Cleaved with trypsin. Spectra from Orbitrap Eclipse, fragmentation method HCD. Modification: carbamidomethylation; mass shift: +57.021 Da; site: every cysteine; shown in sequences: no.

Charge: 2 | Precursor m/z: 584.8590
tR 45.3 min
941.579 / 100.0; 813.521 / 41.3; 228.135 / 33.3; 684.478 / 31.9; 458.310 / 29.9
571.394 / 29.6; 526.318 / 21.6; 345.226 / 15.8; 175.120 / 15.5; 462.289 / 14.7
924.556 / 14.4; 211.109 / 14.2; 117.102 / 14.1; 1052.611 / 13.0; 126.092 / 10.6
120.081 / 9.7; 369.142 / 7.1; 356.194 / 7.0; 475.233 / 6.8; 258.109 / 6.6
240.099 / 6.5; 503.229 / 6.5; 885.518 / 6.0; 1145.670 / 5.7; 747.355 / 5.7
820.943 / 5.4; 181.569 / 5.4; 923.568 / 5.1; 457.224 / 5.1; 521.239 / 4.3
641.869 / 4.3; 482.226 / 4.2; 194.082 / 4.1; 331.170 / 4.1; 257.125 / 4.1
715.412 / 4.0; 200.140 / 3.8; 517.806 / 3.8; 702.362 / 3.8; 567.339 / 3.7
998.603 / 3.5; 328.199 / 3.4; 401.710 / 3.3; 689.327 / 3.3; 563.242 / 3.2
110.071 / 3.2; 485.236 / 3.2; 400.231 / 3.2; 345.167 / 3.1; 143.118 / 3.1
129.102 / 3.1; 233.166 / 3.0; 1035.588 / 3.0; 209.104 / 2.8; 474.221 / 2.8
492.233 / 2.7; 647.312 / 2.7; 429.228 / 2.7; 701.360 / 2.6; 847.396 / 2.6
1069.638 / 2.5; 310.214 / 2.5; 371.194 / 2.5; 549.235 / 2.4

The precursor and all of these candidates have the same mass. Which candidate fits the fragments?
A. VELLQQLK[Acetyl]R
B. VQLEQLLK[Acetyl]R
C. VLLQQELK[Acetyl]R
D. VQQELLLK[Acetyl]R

D, peptide VQQELLLK[Acetyl]R.

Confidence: secure
Labelled peaks: Imm-K(ac)-17 126.092, Imm-K(ac) 143.118, y1 175.120, a2 200.140, b2-17 211.109, b2 228.135, internal-QE-18 240.099, internal-QQ 257.125, internal-QE 258.109, a3 328.199, y2 345.226, b3 356.194, internal-QEL 371.194, y3 458.310, y7-18^2 462.289, b4 485.236, y8-18^2 526.318, y4 571.394, y5 684.478, y6 813.521, y7-18 923.568, y7-17 924.556, y7 941.579, y8-17 1052.611, y8 1069.638